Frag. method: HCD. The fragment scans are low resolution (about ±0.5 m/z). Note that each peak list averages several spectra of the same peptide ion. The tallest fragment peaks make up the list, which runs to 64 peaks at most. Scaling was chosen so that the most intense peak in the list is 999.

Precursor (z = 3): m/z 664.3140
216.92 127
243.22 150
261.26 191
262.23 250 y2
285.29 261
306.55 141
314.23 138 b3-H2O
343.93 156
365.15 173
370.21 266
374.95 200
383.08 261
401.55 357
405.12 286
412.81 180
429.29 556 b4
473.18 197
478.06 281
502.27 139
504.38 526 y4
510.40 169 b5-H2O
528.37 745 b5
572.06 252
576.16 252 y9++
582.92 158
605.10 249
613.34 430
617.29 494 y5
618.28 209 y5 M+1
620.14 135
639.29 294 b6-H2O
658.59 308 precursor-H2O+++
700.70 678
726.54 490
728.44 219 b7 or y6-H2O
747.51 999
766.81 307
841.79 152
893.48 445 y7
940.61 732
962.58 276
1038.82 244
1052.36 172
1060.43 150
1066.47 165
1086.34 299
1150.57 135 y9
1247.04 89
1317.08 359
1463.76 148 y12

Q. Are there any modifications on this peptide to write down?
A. Yes, modified as follows: oxidation on M11.

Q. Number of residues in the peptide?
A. Number of residues: 17.

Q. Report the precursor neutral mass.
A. 1989.920 Da, calculated as (m/z − 1.00728) × 3.

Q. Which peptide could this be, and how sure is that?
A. TDDPVEAIEQM[Oxidation]EIELSR - very high, 99%

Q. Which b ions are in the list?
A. b4 and b5.

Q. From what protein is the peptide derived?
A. Chromosome partition protein MukB (mukB, P22523), residues 1205 to 1221.